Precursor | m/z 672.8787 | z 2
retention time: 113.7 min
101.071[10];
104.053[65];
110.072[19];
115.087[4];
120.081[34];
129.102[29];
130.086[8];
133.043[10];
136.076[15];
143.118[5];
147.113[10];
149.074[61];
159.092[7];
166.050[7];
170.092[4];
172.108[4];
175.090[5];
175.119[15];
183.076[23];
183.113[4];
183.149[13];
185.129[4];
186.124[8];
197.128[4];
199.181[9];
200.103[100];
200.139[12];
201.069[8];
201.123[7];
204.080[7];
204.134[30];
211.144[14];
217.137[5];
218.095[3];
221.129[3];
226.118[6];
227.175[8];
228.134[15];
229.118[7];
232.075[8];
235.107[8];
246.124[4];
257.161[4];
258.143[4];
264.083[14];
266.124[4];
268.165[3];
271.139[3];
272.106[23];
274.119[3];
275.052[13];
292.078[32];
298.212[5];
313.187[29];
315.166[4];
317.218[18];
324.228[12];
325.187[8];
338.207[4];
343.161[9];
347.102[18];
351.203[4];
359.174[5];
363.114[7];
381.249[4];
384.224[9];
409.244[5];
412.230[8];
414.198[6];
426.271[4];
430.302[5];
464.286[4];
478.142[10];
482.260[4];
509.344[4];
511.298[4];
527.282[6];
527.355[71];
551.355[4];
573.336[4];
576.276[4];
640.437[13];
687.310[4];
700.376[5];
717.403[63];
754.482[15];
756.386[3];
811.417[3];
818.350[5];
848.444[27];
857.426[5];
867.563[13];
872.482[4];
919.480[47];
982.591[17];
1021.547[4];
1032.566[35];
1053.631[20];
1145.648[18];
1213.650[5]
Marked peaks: y1 +R 175.119, y6 717.403, y7 +M 848.444, y8 +A 919.480, y9 +L 1032.566, y10 +I 1145.648, b2 +AQ 200.103, b3 +I 313.187, b4 +L 426.271, y6-NH3 700.376, b2-NH3 183.076, b4-NH3 409.244, a2 172.108, internal-ILA 298.212, immonium Q 101.071, immonium M 104.053, immonium F 120.081
Candidate peptides:
- AQILAMPQFGLR (prob. 0.99)
Mods: none | Calculated monoisotopic mass: 1343.7384 Da | Error: +3.3 ppm | Backbone bonds with an ion: 6 of 11 | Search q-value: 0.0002 | Residues the ladder does not order: A1-Q2, P7-L11

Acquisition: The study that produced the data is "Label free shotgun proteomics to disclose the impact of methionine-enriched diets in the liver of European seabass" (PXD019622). The sample was taken from Dicentrarchus labrax. Sample conditions: material: liver; time: 85 days of feeding. Proteins were cut into peptides with trypsin. Instrument of acquisition: Q Exactive.